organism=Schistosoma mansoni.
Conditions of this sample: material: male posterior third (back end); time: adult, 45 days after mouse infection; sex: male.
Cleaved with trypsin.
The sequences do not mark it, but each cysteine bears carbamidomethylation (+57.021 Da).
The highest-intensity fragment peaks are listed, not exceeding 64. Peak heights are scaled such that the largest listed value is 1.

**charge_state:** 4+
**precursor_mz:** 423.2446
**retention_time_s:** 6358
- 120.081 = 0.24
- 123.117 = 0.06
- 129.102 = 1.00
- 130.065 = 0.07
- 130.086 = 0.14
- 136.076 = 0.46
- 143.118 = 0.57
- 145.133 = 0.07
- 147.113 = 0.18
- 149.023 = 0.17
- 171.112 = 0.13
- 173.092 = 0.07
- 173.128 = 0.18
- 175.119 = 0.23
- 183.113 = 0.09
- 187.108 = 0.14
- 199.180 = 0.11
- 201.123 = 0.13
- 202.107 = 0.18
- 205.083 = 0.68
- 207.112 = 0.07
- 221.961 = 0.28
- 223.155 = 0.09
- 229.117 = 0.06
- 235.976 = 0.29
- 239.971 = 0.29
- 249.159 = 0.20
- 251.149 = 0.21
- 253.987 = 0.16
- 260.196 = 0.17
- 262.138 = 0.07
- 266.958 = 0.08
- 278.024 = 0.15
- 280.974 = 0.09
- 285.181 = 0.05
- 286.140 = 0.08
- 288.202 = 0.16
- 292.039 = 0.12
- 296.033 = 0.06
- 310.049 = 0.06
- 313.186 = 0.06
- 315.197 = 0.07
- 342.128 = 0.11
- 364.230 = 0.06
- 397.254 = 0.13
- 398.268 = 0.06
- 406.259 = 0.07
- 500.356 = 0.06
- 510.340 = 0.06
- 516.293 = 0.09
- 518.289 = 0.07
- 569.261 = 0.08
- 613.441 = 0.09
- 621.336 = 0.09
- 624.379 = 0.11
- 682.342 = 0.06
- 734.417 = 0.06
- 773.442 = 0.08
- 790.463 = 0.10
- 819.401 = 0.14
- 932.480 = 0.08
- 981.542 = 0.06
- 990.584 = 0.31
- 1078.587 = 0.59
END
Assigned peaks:
147.113	y1 +K
260.196	y2 +L
397.254	y3 +H
510.340	y4 +I
624.379	y5 +N
981.542	y8 +EDL
1078.587	y9 +P
130.086	y1-NH3
129.102	a2
286.140	internal GLD
342.128	internal PED
682.342	internal PEDLNI
Candidate: VGLDVKPEDLNIHLK (99%)
Elemental formula: C76H128N20O23; Theoretical neutral mass: 1688.9461 Da; Intensity explained: 26%; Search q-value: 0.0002; From protein: SHSP domain-containing protein (A0A3Q0KMT1); Position in protein: 374-388; Protein's organism: Schistosoma mansoni; Precursor neutral mass: 1688.949 Da